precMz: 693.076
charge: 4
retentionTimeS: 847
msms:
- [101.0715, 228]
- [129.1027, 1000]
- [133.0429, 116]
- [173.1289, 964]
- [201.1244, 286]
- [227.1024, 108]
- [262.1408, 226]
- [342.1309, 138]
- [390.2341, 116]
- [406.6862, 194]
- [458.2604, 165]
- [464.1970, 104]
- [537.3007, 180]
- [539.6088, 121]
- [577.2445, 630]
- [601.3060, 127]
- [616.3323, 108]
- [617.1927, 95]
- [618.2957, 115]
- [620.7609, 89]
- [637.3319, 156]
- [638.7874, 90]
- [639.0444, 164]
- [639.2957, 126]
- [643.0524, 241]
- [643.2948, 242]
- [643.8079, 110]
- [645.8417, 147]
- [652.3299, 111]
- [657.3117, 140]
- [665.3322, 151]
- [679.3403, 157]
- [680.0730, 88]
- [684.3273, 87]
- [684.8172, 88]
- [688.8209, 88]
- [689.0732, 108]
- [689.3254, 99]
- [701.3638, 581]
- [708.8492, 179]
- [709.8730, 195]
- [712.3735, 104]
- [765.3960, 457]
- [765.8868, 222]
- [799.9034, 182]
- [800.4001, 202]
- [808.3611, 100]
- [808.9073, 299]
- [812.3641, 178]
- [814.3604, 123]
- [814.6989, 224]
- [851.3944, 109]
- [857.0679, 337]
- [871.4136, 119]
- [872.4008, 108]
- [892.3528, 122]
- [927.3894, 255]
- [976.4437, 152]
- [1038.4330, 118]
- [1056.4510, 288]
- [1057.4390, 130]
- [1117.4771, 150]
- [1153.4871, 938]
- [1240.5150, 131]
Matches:
1. TVKETVC(+57.02)PRTTQQSPEDC(+57.02)DFKKD | very high, 99%
Molecular formula: C114H185N33O43S2
Calculated mass: 2768.2745 Da
Matched intensity: 63%
Cleavages seen: 14 of 22
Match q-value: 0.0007
Protein's organism: Homo sapiens
Observed mass: 2768.275 Da
Peptide ends: one end was not made by the enzyme
Residues the ladder does not order: T1-V2, T5-C7, P8-T11, P15-E16, K22-D23
What each peak is: 262.1408 is y2; 390.2341 is y3; 537.3007 is y4; 652.3299 is y5; 812.3641 is y6; 406.6862 is y6(2+); 927.3894 is y7; 464.1970 is y7(2+); 1153.4871 is y9; 577.2445 is y9(2+); 1240.5150 is y10; 620.7609 is y10(2+); 976.4437 is y16(2+); 814.3604 is y20(3+); 857.0679 is y21(3+); 201.1244 is b2; 458.2604 is b4; 637.3319 is b11(2+); 701.3638 is b12(2+); 765.3960 is b13(2+); 808.9073 is b14(2+); 539.6088 is b14(3+); 1038.4330 is y8-H2O; 800.4001 is b7-H2O; 799.9034 is b14-H2O(2+); 173.1289 is a2; 688.8209 is parent-NH3(4+); 227.1024 is internal-PE; 342.1309 is internal-PED; 712.3735 is internal-PRTTQQ; 101.0715 is immonium Q; 133.0429 is immonium C(cam); 689.0732 is parent-NH3(4+) 13C; 689.3254 is parent-NH3(4+) 13C2; 814.6989 is y20(3+) 13C

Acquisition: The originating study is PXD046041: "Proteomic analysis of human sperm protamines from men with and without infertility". Source organism: Homo sapiens. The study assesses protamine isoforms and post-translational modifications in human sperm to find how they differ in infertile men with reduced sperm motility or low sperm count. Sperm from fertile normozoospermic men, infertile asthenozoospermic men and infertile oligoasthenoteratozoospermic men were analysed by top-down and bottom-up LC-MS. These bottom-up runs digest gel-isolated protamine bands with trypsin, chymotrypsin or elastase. Sample details: material: sperm; extract: acid-extracted protamines, gel bands of protamine 1 and 2. The peptides result from digestion with chymotrypsin. The instrument used was Orbitrap Fusion Lumos.